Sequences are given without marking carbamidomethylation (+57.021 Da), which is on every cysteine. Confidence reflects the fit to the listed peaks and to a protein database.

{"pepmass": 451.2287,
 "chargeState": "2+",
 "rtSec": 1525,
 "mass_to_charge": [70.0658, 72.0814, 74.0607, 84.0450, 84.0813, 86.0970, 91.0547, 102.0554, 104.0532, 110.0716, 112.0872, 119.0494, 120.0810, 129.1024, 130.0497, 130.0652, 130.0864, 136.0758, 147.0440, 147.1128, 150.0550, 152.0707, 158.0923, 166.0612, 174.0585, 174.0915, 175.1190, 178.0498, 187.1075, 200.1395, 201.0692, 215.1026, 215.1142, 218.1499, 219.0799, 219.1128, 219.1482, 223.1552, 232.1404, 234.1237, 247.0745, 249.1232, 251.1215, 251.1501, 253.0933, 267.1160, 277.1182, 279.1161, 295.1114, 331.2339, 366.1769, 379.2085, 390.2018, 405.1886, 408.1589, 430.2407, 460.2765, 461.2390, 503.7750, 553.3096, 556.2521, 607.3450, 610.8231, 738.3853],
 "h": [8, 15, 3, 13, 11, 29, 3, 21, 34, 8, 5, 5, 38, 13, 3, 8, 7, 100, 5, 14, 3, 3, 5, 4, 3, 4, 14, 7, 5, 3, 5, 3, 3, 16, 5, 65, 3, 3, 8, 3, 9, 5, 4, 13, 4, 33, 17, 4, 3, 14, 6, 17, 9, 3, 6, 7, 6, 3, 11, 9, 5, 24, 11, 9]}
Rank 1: YMFELAK
Certainty: 99%
Precursor neutral mass: 900.443 Da
Order not shown by the fragments: none
Peaks accounted for: 84.0450 -> E-H2O immonium, 84.0813 -> K-NH3 immonium, 86.0970 -> L/I immonium, 102.0554 -> E immonium, 104.0532 -> M immonium, 120.0810 -> F immonium, 129.1024 -> y1-H2O, 130.0864 -> y1-NH3, 136.0758 -> Y immonium, 147.1128 -> y1, 200.1395 -> y2-H2O, 218.1499 -> y2, 249.1232 -> internal FE-CO, 251.1215 -> internal MF-CO, 267.1160 -> a2, 277.1182 -> internal FE, 279.1161 -> internal MF, 295.1114 -> b2, 331.2339 -> y3, 390.2018 -> internal FEL, 408.1589 -> internal MFE, 460.2765 -> y4, 461.2390 -> internal FELA, 607.3450 -> y5, 738.3853 -> y6

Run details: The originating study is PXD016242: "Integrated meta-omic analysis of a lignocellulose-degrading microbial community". Recorded for this sample: organism: SEM1b microbial consortium (Ruminiclostridium thermocellum, Coprothermobacter proteolyticus, Methanothermobacter thermautotrophicus and others); material: cells from culture; medium: spruce cellulose medium; time: 13 h. For digestion, trypsin was used. Measured on Q Exactive (HCD).